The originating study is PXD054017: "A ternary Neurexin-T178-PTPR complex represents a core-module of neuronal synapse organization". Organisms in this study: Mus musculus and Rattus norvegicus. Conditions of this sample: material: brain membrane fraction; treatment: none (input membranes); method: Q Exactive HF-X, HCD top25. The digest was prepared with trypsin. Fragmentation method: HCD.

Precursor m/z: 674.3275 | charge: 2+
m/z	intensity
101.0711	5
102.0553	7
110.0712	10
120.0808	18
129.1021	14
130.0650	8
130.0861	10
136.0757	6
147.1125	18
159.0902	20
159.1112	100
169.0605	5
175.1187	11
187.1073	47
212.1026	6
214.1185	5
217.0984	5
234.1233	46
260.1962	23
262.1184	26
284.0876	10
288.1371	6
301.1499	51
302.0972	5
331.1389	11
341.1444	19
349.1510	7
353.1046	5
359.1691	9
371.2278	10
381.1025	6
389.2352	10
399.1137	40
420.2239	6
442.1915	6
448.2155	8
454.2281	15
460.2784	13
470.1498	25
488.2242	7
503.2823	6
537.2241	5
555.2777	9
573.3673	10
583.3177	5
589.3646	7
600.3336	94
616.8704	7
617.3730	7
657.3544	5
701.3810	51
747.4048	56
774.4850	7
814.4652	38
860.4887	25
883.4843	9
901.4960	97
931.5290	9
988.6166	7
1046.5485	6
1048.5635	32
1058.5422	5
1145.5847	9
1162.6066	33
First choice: EGDDAIC(pam)LAELK
P(correct): 90%
Elemental formula: C56H94N14O22S
Explained intensity: 25%
Cleavages seen: 9 of 11
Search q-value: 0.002
Measured neutral mass: 1346.640 Da
Order taken from the database: E1-D3
Explained peaks: 147.1125: y1 | 260.1962: y2 | 389.2352: y3 | 460.2784: y4 | 573.3673: y5 | 747.4048: y6 | 860.4887: y7 | 931.5290: y8 | 1046.5485: y9 | 302.0972: b3 | 129.1021: y1-H2O | 130.0861: y1-NH3 | 371.2278: y3-H2O | 169.0605: b2-H2O | 284.0876: b3-H2O | 399.1137: b4-H2O | 470.1498: b5-H2O | 102.0553: a1 | 359.1691: AIC(pam) internal